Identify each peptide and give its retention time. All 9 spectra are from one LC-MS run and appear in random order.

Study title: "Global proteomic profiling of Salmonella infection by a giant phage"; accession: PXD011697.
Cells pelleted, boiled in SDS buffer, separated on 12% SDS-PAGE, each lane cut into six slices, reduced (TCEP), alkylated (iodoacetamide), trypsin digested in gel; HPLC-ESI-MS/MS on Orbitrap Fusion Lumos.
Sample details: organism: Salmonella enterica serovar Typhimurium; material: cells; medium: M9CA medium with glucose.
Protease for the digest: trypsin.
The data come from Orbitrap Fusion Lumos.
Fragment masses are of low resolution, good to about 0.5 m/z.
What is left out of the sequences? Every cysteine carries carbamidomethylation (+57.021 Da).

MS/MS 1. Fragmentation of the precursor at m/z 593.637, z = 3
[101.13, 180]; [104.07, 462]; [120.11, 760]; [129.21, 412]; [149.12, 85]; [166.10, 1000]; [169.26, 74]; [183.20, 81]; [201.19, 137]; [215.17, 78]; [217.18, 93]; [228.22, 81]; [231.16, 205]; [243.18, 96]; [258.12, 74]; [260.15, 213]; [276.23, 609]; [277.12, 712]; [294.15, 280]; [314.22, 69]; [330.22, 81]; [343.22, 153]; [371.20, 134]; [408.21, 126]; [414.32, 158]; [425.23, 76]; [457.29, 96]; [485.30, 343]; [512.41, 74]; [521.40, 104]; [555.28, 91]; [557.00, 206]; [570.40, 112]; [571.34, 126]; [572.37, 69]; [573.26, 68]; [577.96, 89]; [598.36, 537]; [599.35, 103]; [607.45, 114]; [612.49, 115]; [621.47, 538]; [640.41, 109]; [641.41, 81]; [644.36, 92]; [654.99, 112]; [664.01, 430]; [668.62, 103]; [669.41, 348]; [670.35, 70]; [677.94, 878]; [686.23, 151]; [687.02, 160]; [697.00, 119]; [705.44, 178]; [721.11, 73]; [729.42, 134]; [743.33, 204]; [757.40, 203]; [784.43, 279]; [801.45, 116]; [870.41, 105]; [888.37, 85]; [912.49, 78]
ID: KVDAALADKEAELMQF (0.99)
Assigned peaks: y1 166.10, b13(2+) 677.94, Imm-F 120.11, y2-17 277.12, y2-18 276.23, b12(2+) 621.47, b6 598.36, Imm-M 104.07, b7 669.41, b5 485.30, y2 294.15, b8 784.43, b11(2+) 557.00, b14(2+) 743.33, a1 101.13, b4 414.32, b3 343.22, y3-17 408.21, b12-18(2+) 612.49, a6 570.40, b10(2+) 521.40, b6 M+1 599.35, b5(2+) 243.18, b2 228.22, b9 912.49, y3 425.23, b10-18(2+) 512.41, b7 M+1 670.35
RT: 73.6 min

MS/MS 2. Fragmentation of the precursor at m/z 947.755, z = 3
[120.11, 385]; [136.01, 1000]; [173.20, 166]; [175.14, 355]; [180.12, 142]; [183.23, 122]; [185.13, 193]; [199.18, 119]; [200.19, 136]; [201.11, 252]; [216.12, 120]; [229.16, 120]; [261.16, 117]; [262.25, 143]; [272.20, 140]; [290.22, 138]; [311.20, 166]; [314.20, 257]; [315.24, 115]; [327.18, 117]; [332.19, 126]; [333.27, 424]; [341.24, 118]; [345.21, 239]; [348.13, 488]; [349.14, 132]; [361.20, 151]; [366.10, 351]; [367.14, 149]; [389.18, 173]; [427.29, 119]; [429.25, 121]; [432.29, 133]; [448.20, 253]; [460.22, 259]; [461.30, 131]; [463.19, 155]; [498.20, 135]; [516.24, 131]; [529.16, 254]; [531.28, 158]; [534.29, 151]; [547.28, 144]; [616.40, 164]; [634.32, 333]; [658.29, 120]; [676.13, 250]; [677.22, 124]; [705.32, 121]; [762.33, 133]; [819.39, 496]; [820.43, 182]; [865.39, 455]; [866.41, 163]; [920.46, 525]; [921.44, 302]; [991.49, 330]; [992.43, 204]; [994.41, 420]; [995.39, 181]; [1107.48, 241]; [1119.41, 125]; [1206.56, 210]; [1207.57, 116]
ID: DSYYFISDEMAEALSQATGQSVDASR (0.99)
Assigned peaks: Imm-Y 136.01, y9 920.46, y8 819.39, b3-18 348.13, y3 333.27, Imm-F 120.11, y1 175.14, b3 366.10, y6 634.32, y10 991.49, y9 M+1 921.44, b4 529.16, y4 448.20, b5 676.13, y12 1206.56, y10 M+1 992.43, b2-18 185.13, y8 M+1 820.43, y5 547.28, y2 262.25, y7 762.33, y11 1119.41, b5 M+1 677.22, b5-18 658.29, y12 M+1 1207.57
RT: 106.8 min

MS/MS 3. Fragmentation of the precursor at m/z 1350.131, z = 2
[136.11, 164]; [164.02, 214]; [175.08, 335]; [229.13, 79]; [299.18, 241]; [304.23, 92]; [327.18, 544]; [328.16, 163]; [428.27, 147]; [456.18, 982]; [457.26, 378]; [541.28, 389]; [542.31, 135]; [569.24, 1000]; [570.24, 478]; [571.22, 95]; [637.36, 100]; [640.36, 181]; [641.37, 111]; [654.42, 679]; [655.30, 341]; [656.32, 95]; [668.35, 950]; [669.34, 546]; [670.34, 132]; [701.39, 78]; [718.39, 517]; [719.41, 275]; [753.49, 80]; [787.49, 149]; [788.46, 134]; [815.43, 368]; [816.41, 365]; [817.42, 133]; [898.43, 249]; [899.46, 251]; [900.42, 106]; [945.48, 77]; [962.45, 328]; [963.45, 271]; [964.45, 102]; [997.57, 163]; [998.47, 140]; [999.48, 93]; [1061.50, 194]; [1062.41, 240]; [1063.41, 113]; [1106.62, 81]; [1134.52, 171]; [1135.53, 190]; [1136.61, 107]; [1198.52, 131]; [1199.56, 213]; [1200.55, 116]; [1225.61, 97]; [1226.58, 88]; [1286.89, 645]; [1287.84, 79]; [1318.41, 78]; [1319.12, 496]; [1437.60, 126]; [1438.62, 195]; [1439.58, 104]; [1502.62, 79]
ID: YYEIVFM[+15.9949]VHPDQSEQVPGM[+15.9949]IER (0.99)
Assigned peaks: b4 569.24, b3 456.18, b5 668.35, b5 M+1 669.34, b2 327.18, y6 718.39, b4 M+1 570.24, a4 541.28, b3 M+1 457.26, b6 815.43, y1 175.08, b7 962.45, y6 M+1 719.41, a2 299.18, b8 1061.50, a5 640.36, a6 787.49, a3 428.27, y7 817.42, b9 1198.52, y2 304.23, y6-17 701.39, y8 945.48
RT: 74.4 min

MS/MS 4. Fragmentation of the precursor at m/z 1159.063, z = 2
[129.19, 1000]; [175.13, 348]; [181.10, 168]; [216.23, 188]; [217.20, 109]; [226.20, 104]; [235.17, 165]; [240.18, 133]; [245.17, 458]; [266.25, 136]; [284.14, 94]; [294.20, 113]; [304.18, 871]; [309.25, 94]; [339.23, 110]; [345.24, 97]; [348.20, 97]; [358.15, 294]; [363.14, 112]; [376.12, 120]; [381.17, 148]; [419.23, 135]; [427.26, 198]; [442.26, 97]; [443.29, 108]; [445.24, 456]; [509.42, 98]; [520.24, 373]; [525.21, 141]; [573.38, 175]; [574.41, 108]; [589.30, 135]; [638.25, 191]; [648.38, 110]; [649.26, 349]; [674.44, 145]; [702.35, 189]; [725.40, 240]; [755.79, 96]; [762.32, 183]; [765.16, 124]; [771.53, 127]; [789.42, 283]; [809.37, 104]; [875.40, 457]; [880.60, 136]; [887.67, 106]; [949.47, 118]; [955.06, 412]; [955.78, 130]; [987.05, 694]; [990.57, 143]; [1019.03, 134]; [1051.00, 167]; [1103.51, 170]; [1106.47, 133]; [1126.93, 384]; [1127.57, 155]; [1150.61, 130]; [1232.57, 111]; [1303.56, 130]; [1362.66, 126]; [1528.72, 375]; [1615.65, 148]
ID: SEKPM[+15.9949]LSPQAELDLLETDER (0.99)
Assigned peaks: y2 304.18, y17(2+) 987.05, y7 875.40, y13 1528.72, y4 520.24, y5 649.26, y1 175.13, b7 789.42, b6 702.35, y6 762.32, y9 1103.51, y18(2+) 1051.00, y14 1615.65, a6 674.44, y8 990.57, y3 419.23, b5 589.30, y11 1303.56, y13(2+) 765.16, y10 1232.57, b4 442.26, b3 345.24
RT: 74.1 min

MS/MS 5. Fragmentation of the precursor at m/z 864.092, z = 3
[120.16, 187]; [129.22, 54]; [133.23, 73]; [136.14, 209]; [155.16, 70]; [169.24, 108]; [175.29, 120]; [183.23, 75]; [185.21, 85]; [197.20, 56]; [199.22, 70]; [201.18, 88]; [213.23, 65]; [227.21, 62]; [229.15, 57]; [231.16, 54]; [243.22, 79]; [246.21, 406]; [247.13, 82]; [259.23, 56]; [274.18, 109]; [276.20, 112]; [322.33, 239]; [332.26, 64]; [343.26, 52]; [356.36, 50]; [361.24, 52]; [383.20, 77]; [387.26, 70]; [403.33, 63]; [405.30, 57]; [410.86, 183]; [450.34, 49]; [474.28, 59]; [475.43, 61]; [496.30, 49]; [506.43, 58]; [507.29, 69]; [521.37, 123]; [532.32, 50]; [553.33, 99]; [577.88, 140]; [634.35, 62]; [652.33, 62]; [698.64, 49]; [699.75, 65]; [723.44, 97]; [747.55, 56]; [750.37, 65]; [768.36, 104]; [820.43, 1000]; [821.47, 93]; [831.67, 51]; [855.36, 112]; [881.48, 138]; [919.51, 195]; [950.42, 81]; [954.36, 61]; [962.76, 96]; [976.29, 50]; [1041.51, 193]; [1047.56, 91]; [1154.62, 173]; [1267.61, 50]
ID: IVTSHDDICLIEFQVPASQDFR (0.99)
Assigned peaks: y7 820.43, y2 322.33, y8 919.51, b9 1041.51, Imm-F 120.16, y7(2+) 410.86, b10 1154.62, b10(2+) 577.88, b8 881.48, b9(2+) 521.37, y1 175.29, y14(2+) 855.36, b7 768.36, y6 723.44, y7 M+1 821.47, y9 1047.56, b4(2+) 201.18, a2 185.21, b4-18 383.20, b7-18 750.37, b2 213.23, y5 652.33, b11 1267.61
RT: 86.0 min

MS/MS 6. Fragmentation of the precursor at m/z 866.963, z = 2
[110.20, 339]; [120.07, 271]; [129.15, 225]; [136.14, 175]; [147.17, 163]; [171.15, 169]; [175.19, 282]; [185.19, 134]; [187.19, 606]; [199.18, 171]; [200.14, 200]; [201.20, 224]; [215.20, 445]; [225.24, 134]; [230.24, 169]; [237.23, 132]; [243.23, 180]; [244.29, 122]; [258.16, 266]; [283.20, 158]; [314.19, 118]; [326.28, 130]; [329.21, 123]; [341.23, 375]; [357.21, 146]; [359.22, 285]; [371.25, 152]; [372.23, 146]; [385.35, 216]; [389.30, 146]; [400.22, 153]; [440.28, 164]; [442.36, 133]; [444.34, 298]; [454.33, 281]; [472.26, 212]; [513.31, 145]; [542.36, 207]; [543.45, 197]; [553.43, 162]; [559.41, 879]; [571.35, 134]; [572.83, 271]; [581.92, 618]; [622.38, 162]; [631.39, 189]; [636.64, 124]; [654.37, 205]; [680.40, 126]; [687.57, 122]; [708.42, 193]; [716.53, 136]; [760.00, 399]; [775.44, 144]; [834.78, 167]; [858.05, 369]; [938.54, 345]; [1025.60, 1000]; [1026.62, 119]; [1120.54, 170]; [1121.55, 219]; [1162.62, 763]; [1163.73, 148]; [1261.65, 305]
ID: TLSGIVHSYTDGLLTR (0.99)
Assigned peaks: y9 1025.60, y5 559.41, y10 1162.62, y10(2+) 581.92, a2 187.19, b2 215.20, y14(2+) 760.00, b4-18 341.23, precursor-18(2+) 858.05, y8 938.54, Imm-H 110.20, y11 1261.65, a5 444.34, b4 359.22, y1 175.19, b5-18 454.33, y2-18 258.16, b5 472.26, y5-17 542.36, b7 708.42, y11(2+) 631.39, Imm-Y 136.14, b6-18 553.43, y3-18 371.25, y10 M+1 1163.73, y3 389.30, y9(2+) 513.31, y7 775.44, y13(2+) 716.53, b6 571.35, a7 680.40, y9 M+1 1026.62
RT: 82.1 min

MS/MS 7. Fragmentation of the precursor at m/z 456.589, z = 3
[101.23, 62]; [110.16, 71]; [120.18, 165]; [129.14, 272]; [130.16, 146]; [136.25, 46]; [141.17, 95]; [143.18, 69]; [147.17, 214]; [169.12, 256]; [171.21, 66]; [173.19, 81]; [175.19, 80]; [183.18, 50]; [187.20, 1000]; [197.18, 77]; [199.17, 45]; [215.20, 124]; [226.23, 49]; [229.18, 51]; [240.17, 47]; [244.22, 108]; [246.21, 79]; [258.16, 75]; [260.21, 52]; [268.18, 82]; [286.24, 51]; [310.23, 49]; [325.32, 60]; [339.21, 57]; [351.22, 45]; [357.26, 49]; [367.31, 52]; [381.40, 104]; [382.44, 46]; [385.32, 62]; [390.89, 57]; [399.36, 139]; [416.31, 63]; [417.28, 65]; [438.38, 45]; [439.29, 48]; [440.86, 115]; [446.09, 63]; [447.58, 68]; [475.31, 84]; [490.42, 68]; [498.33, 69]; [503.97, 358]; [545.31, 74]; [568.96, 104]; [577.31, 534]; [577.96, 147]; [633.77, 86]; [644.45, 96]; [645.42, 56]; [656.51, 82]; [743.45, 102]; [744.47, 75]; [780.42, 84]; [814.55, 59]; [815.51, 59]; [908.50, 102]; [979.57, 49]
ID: TLFGHRPANQVK (0.99)
Assigned peaks: a2 187.20, y10(2+) 577.31, y9(2+) 503.97, y1-18 129.14, y1 147.17, Imm-F 120.18, b2 215.20, b8(2+) 440.86, y11(2+) 633.77, y8(2+) 475.31, y6 656.51, y2 246.21, b2-18 197.18, Imm-H 110.16, y2-17 229.18
RT: 38.4 min

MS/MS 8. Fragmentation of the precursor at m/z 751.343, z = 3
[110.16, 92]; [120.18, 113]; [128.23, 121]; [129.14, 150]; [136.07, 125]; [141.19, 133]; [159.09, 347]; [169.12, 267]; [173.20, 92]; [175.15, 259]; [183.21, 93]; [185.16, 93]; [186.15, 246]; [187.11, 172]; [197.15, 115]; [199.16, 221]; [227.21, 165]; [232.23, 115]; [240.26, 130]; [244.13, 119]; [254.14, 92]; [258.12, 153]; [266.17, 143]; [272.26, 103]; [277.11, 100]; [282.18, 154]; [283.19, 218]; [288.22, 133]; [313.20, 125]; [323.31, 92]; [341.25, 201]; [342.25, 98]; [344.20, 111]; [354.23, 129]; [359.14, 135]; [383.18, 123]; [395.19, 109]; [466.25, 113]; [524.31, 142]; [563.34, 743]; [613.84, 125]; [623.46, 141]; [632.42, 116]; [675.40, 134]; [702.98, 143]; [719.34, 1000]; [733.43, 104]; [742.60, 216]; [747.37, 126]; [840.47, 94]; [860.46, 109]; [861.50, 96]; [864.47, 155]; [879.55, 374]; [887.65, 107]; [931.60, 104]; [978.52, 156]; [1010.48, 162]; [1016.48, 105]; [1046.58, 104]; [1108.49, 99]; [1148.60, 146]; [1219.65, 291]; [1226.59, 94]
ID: ADATPAATSSSIADEDWPAYGR (0.99)
Assigned peaks: y5 563.34, Imm-W 159.09, b2-18 169.12, y1 175.15, y7 864.47, y5(2+) 282.18, b3 258.12, b4 359.14, Imm-Y 136.07, y2 232.23, y4 466.25, y3 395.19, y9 1108.49
RT: 67.4 min

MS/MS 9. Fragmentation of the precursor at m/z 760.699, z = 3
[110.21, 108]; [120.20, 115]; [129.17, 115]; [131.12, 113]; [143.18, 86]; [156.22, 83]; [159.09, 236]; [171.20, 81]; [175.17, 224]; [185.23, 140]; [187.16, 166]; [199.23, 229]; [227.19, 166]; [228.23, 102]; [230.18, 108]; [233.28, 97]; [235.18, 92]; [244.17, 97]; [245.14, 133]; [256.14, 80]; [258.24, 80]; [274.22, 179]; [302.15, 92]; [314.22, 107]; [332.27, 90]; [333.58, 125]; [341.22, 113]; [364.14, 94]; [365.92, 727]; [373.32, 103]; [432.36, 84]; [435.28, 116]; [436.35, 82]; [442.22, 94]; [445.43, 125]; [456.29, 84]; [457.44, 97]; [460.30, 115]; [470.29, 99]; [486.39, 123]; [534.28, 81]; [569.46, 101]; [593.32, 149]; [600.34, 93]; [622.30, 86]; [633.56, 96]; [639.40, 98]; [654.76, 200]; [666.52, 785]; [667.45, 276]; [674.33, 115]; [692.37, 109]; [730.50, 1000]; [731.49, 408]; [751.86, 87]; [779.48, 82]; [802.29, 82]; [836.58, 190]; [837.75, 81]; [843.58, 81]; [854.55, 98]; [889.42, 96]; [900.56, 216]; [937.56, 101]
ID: SAATM[+15.9949]DVQSAADDTGLPM[+15.9949]LVVR (0.99)
Assigned peaks: y6 730.50, y6(2+) 365.92, y6 M+1 731.49, b2 159.09, y1 175.17, y8 900.56, y2 274.22, b6 593.32, y4 486.39, b7-18 674.33, a2 131.12, b7 692.37, b3 230.18, y3 373.32, y5 633.56, y7 843.58
RT: 74.3 min